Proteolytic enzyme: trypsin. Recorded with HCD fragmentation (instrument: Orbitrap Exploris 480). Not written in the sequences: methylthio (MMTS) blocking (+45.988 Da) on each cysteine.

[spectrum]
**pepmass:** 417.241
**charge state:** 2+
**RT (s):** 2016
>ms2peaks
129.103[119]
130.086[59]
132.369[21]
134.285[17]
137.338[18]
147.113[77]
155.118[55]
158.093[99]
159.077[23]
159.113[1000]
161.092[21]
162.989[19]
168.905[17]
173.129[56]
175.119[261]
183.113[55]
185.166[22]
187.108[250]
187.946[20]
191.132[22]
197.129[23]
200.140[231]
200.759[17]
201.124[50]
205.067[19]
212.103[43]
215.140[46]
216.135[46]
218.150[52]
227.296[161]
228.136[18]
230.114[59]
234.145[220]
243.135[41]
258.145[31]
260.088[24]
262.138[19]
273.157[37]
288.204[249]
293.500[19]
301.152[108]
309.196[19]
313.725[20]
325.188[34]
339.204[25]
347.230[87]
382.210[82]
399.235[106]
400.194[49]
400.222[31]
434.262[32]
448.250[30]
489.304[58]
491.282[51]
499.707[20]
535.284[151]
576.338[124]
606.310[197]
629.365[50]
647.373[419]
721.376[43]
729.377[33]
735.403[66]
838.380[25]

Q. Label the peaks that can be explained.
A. 147.11 y1 +K; 234.15 y2 +S; 347.23 y3 +L; 489.30 y5 +AA; 576.34 y6 +S; 647.37 y7 +A; 187.11 b2 +SV; 258.15 b3 +A; 129.10 y1-H2O; 130.09 y1-NH3; 216.14 y2-H2O; 201.12 y4-NH3++; 629.37 y7-H2O; 159.11 a2; 159.08 int AS; 212.10 int ASA-H2O; 230.11 int ASA; 301.15 int ASAA

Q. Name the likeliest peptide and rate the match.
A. SVASAALSK
Probability: 99%

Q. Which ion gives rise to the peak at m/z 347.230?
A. m/z 347.230 corresponds to y3, i.e. the last 3 residues (LSK), charge 1+.

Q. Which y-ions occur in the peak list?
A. y1, y2, y3, y5, y6 and y7.